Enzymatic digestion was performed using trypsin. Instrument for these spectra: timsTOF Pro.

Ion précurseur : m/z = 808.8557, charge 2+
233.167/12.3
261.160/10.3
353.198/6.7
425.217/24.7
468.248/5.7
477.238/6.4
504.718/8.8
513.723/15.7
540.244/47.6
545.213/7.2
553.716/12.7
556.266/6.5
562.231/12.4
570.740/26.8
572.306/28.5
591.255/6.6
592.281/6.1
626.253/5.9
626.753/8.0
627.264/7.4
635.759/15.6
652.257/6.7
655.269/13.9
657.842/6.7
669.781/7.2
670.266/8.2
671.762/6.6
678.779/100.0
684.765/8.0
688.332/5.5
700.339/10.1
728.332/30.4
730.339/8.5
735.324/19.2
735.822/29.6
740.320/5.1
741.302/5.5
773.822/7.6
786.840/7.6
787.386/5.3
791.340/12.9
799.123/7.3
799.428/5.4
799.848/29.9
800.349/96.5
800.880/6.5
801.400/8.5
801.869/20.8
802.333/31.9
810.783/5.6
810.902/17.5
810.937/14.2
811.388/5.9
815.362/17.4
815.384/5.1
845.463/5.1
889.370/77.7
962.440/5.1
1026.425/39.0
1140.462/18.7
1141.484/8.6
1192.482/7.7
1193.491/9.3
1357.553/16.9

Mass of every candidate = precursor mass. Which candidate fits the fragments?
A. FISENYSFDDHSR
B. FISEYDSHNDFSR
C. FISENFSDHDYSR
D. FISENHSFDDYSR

Option D, FISENHSFDDYSR. In terms of matched b and y ions, the counts are 8 for A, 6 for B, 11 for C and 17 for D.

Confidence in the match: near certain
Peak assignments:
678.779: y11++
800.349: p-NH3++
889.370: y7+
540.244: y4+
1026.425: y8+
802.333: y6+
728.332: b6+
799.848: p-H2O++
735.822: y12++ isotope
570.740: y9++
425.217: y3+
735.324: y12++
1140.462: y9+
815.362: b7+
513.723: y8++
655.269: y5+
562.231: y9-NH3++
233.167: a2+
261.160: b2+
700.339: a6+
1193.491: b10+ isotope
504.718: y8-H2O++
670.266: y11-NH3++
626.753: y10-NH3++
1192.482: b10+
669.781: y11-H2O++
477.238: b4+
626.253: y10-H2O++
962.440: b8+